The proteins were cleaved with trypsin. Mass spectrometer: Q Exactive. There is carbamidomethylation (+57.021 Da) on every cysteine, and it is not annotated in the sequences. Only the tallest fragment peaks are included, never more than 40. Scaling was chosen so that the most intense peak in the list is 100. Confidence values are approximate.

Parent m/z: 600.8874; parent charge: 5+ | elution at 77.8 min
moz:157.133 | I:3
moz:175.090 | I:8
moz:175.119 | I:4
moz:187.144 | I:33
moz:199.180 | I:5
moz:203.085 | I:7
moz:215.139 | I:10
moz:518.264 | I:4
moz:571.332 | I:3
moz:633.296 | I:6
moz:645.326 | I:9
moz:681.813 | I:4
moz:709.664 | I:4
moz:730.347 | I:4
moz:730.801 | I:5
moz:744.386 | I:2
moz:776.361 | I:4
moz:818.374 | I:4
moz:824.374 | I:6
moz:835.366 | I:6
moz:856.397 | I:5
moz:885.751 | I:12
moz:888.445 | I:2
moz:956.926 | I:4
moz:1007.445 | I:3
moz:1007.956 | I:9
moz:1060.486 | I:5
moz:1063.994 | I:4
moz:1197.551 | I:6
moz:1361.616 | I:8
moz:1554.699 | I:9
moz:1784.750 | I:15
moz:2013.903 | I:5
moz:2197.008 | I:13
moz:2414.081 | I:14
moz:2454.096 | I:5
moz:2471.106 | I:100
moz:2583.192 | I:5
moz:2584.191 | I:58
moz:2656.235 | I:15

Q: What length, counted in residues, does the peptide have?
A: It contains 26 residues.

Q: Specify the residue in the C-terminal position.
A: Arginine (R).

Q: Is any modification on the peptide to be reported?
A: No modification to report.

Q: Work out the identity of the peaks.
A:
175.12	y(1)
645.33	y(4)
888.45	y(6)
1060.49	y(8)
1197.55	y(9)
1554.70	y(12)
835.37	y(13)^2+
1784.75	y(14)
956.93	y(15)^2+
2013.90	y(16)
1007.45	y(16)^2+
1063.99	y(17)^2+
709.66	y(17)^3+
776.36	y(19)^3+
2414.08	y(20)
2471.11	y(21)
824.37	y(21)^3+
2584.19	y(22)
885.75	y(23)^3+
215.14	b(2)
2454.10	y(21)-NH3
187.14	a(2)
175.09	int. MA-CO
203.09	int. MA

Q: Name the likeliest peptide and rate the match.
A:
* TLMALGSEALTKDDGHYHGDKDWFHR: 99%